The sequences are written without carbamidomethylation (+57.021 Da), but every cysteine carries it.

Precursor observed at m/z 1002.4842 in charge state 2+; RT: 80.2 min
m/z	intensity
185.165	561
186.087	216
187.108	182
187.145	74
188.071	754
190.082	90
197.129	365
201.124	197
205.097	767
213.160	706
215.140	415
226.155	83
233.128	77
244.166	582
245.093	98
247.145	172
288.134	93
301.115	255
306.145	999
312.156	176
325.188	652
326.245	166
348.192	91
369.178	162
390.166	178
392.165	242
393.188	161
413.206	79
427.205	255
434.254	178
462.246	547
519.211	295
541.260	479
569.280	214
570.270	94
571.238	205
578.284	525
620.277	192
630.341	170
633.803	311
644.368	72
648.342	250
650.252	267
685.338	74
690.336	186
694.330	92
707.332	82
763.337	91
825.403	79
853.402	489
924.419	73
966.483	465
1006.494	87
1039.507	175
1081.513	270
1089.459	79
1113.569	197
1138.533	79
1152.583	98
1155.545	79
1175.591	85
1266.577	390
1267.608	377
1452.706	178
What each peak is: y1 = 205.097, y2 = 306.145, b2 = 187.108, b6 = 648.342, b9 = 1039.507, b10 = 1152.583, b11 = 1267.608, b13 = 1452.706, y2-H2O = 288.134, b6-H2O = 630.341, int DGQ = 301.115, int PVQ = 325.188, int FVT = 348.192, int PMY = 392.165, int PVQH = 462.246, int PMYID = 620.277, int PVQHPM = 690.336
Plausible peptides: {"SVPVQHPMYIDGQFVTW": "99%"}
Modified residues: none
Explained intensity: 33%
Bond coverage: 8 of 16
Observed mass: 2002.954 Da
Termini: one end was not made by the enzyme
Residues the ladder does not order: S1-V2, P3-H6, P7-Y9, G12-Q13, F14-V15

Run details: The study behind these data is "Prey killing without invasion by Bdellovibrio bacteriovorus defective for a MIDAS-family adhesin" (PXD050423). Conditions of this sample: organism: Escherichia coli prey with Bdellovibrio bacteriovorus predator; strain: B. bacteriovorus HD100 Δbd0875 on E. coli S17-1; material: empty bdelloplasts enriched by Percoll gradient; genotype: predator deletion of bd0875 (MIDAS adhesin). Protease used: trypsin. Fragment spectra were generated by HCD and measured on Q Exactive.